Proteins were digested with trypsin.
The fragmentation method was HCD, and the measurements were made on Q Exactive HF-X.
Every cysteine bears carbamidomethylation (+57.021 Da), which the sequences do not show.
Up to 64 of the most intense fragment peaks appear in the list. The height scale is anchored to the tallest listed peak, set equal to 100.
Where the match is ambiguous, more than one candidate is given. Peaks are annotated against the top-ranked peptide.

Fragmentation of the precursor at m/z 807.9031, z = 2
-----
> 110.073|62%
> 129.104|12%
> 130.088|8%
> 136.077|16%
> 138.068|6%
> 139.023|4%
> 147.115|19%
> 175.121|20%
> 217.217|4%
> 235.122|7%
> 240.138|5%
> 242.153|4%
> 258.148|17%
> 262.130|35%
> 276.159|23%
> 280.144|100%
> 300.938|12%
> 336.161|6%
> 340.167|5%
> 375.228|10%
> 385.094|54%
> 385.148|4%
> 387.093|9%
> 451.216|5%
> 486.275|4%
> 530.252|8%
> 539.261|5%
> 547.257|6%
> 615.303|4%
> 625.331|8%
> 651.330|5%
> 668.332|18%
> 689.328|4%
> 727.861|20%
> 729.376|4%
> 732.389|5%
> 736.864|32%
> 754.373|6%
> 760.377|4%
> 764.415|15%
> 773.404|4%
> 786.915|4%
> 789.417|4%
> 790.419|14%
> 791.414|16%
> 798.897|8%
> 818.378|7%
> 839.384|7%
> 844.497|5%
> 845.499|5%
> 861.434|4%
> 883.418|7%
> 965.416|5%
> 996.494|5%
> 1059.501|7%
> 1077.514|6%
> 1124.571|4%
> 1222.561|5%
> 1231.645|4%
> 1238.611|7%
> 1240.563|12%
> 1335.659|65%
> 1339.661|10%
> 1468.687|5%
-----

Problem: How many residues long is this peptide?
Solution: The peptide has 14 residues.

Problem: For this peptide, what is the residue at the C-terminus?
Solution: The residue is lysine (K).

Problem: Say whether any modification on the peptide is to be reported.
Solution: No reportable modification.

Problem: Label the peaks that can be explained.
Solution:
147.12  y1 +K
276.16  y2 +E
375.23  y3 +V
625.33  y5 +SY
754.37  y6 +E
883.42  y7 +E
996.49  y8 +L
1124.57  y9 +Q
1238.61  y10 +N
1335.66  y11 +P
668.33  y11++
736.86  y12++ +H
280.14  b3 +AAH
732.39  b7
861.43  b8 +E
1077.51  b10 +ES
539.26  b10++
1240.56  b11 +Y
1339.66  b12 +V
1468.69  b13 +E
129.10  y1-H2O
130.09  y1-NH3
258.15  y2-H2O
727.86  y12-H2O++
262.13  b3-H2O
1059.50  b10-H2O
530.25  b10-H2O++
1222.56  b11-H2O
798.90  prec-H2O++
235.12  int HP
242.15  int QL
340.17  int PNQ
110.07  immonium H
136.08  immonium Y

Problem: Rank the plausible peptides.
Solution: AAHPNQLEESYVEK
Chance of being right: 99%
Lower-ranked matches: none found

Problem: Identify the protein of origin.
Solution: tRNA (Adenosine(37)-N6)-threonylcarbamoyltransferase complex dimerization subunit type 1 TsaB (tsaB, A0AAW9K3N9, Carnobacterium maltaromaticum), residues 228 to 241.